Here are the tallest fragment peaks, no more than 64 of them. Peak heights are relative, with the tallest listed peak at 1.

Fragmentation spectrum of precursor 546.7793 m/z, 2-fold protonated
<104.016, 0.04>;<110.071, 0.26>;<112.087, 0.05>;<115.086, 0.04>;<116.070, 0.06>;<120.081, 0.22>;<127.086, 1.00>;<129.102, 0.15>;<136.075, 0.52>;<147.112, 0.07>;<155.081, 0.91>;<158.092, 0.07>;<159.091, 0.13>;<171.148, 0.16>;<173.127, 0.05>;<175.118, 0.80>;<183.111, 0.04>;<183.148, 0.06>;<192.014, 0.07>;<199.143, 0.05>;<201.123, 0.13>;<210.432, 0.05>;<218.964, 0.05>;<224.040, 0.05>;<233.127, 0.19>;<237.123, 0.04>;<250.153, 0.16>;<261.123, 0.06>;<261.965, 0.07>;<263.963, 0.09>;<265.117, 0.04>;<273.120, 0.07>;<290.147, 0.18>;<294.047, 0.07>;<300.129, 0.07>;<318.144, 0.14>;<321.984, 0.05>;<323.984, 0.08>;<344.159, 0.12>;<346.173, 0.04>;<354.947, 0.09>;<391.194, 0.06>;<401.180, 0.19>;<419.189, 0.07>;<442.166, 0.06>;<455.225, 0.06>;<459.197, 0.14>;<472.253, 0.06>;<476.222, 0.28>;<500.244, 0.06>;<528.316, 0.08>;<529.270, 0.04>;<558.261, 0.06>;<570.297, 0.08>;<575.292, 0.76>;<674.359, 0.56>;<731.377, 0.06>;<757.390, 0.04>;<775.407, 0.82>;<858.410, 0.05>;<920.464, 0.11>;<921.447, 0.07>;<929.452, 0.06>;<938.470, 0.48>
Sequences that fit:
1. GPYTVVWDR, 0.99
PTMs: none | Elemental formula: C51H73N13O14 | Mass error: +3.7 ppm | Intensity explained: 77% | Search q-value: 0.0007 | Precursor neutral mass: 1091.544 Da | Order taken from the database: G1-P2
Peak assignments: a2 = 127.09 | b2 = 155.08 | y6 = 775.41 | y1 = 175.12 | y4 = 575.29 | y5 = 674.36 | imm(Y) = 136.08 | y7 = 938.47 | y3 = 476.22 | internal PY-28 = 233.13 | b4-18 = 401.18 | y2 = 290.15 | internal VV-28 = 171.15 | y3-17 = 459.20 | b3 = 318.14 | imm(W) = 159.09 | internal TV = 201.12 | y7-18 = 920.46 | y2-17 = 273.12 | b3-18 = 300.13 | y1-17 = 158.09 | b4 = 419.19 | y7-17 = 921.45 | b5-18 = 500.24 | a4 = 391.19 | internal PY = 261.12 | y4-17 = 558.26 | internal TV-28 = 173.13 | imm(R-17) = 112.09 | internal VV = 199.14 | internal TV-18 = 183.11 | internal YT = 265.12 | y6-18 = 757.39 | internal YT-28 = 237.12

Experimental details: The proteins were cleaved with trypsin. Recorded on Q Exactive HF.